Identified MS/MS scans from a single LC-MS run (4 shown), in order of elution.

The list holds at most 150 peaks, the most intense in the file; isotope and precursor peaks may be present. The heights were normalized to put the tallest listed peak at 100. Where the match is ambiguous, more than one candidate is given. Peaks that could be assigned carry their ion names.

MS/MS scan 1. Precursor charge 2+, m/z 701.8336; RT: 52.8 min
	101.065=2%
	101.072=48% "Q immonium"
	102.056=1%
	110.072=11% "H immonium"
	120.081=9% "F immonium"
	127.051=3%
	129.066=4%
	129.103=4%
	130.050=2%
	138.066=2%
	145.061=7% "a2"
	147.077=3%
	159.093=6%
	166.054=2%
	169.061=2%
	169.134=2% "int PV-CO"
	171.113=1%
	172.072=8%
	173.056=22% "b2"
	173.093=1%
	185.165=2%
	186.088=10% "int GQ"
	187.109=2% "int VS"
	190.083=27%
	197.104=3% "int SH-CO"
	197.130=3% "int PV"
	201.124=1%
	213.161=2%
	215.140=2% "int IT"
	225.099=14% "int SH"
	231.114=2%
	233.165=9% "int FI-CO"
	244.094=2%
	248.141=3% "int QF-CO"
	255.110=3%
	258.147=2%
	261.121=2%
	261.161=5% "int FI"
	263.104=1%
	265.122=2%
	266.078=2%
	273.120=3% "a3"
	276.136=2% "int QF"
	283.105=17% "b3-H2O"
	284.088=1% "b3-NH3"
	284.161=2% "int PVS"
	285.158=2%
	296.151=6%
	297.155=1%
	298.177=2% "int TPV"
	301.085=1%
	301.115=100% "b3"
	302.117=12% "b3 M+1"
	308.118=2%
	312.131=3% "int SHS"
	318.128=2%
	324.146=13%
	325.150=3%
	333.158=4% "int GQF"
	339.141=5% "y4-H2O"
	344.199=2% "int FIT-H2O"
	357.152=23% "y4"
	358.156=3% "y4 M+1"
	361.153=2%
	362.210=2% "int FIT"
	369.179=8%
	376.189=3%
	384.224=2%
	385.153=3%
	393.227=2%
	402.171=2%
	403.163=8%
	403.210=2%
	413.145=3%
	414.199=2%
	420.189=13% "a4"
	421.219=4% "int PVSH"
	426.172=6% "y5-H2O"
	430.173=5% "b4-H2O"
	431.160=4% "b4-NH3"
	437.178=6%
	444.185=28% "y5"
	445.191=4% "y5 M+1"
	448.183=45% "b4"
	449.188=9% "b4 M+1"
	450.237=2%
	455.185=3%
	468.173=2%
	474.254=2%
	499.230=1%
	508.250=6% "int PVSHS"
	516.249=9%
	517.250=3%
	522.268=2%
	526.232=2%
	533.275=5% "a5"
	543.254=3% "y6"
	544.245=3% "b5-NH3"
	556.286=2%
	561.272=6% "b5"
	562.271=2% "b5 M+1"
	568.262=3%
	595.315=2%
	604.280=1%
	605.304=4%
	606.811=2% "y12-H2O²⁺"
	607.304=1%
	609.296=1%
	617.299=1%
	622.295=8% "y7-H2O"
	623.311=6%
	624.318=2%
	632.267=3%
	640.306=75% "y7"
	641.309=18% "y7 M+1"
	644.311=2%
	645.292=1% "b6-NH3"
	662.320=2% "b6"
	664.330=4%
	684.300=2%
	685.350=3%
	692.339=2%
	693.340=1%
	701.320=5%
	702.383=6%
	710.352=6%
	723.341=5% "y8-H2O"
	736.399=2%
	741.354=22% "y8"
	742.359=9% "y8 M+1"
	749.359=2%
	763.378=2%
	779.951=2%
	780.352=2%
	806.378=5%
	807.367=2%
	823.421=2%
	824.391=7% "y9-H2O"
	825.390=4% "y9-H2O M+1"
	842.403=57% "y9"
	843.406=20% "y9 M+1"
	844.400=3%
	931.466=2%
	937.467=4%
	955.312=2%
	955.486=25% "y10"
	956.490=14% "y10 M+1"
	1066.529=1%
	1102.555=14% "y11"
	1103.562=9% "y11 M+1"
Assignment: DGQFITTPVSHSGG 0.99
Matched intensity: 73% | Bonds covered: 9 of 13 | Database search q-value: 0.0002 | Protein match: C-CAP/cofactor C-like domain-containing protein (AXG93_613s1030, A0A176VNS2) | Location: 507-520 | Measured neutral mass: 1401.653 Da

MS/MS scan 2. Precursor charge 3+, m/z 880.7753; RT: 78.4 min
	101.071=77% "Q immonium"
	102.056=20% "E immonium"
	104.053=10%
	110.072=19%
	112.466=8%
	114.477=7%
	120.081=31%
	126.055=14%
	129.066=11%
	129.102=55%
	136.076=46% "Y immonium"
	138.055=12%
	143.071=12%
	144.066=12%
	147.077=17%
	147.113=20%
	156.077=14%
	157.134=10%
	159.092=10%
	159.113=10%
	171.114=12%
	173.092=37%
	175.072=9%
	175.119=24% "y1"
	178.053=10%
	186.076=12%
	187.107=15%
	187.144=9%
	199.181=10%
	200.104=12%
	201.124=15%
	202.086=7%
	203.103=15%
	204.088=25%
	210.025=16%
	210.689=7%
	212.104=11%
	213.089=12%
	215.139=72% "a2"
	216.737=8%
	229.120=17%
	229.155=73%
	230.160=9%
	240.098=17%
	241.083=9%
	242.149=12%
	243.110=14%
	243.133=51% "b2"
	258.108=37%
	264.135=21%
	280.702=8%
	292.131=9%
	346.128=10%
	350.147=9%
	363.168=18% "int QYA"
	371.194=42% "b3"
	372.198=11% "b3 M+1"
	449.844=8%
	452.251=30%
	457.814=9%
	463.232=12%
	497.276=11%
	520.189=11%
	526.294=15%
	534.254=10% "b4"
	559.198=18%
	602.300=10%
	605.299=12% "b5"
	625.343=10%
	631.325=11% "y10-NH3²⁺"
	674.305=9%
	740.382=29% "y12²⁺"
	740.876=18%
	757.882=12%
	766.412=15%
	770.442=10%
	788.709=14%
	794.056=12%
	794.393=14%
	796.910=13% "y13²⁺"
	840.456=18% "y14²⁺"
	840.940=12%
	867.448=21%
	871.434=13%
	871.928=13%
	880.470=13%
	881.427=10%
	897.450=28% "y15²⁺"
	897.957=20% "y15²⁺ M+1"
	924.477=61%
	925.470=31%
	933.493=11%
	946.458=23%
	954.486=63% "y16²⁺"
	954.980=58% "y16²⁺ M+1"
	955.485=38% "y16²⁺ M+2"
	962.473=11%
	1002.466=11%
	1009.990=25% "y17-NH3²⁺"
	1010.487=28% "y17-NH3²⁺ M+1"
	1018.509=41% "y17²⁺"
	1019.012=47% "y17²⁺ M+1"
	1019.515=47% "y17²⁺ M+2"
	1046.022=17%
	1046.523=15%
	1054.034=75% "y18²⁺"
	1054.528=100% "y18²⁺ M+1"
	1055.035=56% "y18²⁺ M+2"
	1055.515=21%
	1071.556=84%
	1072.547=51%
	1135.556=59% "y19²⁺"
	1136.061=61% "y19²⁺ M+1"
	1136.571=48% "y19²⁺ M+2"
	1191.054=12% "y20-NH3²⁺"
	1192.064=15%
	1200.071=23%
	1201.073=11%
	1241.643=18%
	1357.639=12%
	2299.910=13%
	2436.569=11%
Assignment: LEQYAQNNSISNIDNTVEYLRR 0.90
Matched intensity: 45% | Bonds covered: 10 of 21 | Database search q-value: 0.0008 | Protein match: NVL2 nucleolin binding domain-containing protein (AXG93_312s1040, A0A176W8E4) | Location: 37-58 | Measured neutral mass: 2639.304 Da

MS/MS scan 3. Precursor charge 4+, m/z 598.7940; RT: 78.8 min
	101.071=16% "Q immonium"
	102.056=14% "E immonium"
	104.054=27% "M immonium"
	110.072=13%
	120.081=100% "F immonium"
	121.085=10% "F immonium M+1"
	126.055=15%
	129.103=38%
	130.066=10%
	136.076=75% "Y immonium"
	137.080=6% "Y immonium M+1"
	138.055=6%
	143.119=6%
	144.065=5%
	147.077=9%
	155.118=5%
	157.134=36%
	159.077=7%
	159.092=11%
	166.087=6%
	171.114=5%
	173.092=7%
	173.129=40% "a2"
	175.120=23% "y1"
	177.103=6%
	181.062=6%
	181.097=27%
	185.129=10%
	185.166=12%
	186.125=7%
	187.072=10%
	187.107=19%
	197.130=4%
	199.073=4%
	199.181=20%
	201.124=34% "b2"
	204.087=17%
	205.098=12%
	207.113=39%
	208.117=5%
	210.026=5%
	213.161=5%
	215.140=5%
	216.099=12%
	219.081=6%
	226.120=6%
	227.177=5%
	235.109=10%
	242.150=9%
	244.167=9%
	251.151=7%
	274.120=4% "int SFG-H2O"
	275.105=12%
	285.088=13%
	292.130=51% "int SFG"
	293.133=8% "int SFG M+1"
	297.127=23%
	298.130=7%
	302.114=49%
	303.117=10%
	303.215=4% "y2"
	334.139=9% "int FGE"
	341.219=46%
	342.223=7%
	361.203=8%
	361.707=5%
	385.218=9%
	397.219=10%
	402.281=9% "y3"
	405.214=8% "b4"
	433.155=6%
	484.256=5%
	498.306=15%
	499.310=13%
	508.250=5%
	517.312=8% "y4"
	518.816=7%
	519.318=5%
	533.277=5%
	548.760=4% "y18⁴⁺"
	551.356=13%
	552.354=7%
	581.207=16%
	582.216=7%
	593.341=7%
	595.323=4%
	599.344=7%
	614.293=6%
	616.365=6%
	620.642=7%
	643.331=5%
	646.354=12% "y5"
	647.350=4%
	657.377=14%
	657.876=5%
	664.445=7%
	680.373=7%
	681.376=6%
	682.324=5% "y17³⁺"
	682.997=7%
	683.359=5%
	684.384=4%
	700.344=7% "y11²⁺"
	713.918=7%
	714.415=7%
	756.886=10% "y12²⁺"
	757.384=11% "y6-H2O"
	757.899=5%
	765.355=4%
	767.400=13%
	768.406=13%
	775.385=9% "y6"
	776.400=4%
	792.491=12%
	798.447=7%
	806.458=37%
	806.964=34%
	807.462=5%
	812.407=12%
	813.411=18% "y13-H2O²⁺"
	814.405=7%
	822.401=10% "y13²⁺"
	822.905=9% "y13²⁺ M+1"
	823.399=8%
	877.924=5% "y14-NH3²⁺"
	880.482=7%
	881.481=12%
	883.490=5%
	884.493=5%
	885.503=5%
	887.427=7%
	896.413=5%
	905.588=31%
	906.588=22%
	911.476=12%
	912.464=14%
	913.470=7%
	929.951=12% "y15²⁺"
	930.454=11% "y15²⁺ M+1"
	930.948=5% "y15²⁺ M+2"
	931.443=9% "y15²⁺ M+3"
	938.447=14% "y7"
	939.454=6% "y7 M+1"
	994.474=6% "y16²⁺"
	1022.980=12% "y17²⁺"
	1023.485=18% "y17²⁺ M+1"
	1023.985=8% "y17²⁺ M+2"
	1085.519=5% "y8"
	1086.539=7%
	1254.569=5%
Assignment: LSFGESQMLDKAFYEEDVKR 0.99
Matched intensity: 36% | Bonds covered: 15 of 19 | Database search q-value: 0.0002 | Protein match: V-type proton ATPase subunit (AXG93_2834s1090, A0A176WF55) | Location: 281-300 | Measured neutral mass: 2391.147 Da

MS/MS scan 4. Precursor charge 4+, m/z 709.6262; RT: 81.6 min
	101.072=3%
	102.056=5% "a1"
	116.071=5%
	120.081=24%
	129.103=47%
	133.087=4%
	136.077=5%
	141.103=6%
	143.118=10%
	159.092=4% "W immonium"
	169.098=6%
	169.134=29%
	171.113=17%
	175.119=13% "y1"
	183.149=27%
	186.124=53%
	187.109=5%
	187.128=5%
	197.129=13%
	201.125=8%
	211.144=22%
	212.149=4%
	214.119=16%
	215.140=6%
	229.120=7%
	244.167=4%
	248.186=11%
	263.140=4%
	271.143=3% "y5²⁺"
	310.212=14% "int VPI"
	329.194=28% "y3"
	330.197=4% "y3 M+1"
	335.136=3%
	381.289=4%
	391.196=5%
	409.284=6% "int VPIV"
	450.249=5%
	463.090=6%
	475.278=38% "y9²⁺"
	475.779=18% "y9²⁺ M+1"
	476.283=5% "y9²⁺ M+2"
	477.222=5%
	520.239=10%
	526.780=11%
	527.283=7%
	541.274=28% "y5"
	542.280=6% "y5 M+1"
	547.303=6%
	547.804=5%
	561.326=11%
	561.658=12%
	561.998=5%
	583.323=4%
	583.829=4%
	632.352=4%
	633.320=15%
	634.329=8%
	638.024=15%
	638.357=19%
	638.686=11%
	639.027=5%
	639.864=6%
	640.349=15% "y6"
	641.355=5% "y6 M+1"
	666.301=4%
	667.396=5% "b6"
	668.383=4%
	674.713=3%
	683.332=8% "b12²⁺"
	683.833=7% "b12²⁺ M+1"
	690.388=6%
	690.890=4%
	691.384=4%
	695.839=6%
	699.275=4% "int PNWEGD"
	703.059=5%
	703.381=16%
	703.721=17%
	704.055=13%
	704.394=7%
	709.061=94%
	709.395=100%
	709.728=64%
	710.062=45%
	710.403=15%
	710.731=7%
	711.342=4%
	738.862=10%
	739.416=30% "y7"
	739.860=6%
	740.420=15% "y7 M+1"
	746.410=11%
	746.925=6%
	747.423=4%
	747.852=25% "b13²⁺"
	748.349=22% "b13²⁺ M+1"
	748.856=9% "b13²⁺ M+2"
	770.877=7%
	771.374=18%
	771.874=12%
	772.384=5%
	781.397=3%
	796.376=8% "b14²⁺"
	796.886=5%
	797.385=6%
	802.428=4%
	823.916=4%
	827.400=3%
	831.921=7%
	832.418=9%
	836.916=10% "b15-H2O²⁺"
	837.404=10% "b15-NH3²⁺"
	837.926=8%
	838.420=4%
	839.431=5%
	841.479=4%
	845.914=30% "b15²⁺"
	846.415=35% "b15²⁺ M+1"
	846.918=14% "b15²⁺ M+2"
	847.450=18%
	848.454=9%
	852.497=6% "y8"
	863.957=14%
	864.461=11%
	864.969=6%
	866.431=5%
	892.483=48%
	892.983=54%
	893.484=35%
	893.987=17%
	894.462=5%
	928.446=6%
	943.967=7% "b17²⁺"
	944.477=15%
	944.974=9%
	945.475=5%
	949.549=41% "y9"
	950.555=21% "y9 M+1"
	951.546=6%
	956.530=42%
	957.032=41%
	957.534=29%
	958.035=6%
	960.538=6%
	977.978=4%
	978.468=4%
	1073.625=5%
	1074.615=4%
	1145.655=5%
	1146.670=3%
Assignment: EKGRPVPNWEGDEPVPVPIVVPDGPR 0.90
Matched intensity: 25% | Bonds covered: 12 of 25 | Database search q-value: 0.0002 | Protein match: Uncharacterized protein (AXG93_3556s1030, A0A176WJB8) | Location: 209-234 | Measured neutral mass: 2834.476 Da

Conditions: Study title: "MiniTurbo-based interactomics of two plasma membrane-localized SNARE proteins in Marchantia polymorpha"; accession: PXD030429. The sample under study is from Marchantia polymorpha. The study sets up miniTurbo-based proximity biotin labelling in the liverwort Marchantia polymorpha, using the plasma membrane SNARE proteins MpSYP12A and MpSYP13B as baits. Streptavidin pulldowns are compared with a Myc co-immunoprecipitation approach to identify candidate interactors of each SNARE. Digestion was done with trypsin. Precursors were fragmented using HCD; instrument: Q Exactive.